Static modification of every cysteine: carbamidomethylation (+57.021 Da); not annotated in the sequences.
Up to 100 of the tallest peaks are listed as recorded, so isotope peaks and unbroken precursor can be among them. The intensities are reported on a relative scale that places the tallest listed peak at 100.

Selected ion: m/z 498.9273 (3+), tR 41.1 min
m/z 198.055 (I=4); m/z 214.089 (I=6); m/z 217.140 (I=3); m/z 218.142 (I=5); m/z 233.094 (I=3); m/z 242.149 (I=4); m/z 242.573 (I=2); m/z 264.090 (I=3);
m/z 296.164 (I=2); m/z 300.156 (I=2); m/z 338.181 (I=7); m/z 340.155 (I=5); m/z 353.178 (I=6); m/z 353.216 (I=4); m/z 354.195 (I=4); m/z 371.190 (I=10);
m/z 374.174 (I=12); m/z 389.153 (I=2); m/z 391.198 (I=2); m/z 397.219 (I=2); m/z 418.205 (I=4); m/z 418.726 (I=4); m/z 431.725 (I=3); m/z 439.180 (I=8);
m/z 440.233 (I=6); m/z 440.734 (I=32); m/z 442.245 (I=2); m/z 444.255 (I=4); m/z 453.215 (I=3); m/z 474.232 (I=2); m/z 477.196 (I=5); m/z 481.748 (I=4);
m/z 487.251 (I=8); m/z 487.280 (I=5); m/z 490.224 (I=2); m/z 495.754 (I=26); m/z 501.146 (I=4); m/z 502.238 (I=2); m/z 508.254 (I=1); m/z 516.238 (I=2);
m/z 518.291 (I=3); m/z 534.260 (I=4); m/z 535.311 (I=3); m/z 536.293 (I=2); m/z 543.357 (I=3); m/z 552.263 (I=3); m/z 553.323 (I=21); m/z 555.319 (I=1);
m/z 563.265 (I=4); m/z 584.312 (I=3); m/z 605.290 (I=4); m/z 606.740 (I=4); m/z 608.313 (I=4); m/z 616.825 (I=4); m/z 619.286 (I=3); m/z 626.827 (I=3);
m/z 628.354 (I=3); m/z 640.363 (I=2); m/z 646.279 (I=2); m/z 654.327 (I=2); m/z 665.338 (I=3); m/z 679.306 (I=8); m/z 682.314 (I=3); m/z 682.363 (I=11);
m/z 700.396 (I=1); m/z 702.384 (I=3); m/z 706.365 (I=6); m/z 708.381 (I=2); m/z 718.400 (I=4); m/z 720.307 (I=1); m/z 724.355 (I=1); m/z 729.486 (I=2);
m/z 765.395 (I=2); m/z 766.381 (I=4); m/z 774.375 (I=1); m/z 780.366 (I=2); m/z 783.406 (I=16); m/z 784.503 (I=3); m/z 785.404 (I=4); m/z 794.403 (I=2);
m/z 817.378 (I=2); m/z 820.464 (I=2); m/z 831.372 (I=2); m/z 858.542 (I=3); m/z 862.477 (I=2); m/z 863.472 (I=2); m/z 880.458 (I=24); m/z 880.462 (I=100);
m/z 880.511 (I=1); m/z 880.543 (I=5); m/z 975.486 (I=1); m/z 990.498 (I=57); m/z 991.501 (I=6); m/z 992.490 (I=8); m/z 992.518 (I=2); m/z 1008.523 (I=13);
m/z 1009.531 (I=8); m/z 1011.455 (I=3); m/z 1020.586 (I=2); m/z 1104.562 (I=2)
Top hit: IMEIQPTELHQR [0.99]
Formula: C64H107N19O20S
Error: -4.0 ppm
Bond coverage: 7 of 11
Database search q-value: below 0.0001
Protein: Fructose-1,6-bisphosphatase class 1 (fbp, A5FMJ5)
Ion assignments: 217.14 a2; 242.15 internal IQ; 371.19 internal EIQ; 374.17 b3; 431.73 y7-H2O++; 440.23 y3; 440.73 y7++; 487.25 b4; 495.75 y8-H2O++; 508.25 internal ELHQ; 535.31 y4-H2O; 536.29 y4-NH3; 553.32 y4; 616.83 y10-H2O++; 665.34 y5-NH3; 682.36 y5; 765.40 y6-H2O; 766.38 y6-NH3; 783.41 y6; 880.46 y7; 990.50 y8-H2O; 991.50 y8-H2O isotope; 1008.52 y8; 1009.53 y8 isotope; 1104.56 y9-NH3

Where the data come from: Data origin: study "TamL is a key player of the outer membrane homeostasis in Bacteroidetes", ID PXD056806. Taxon: Flavobacterium johnsoniae. The sample: medium: CYE medium. The peptides come from proteins digested with trypsin. What were the spectra measured on? timsTOF Pro.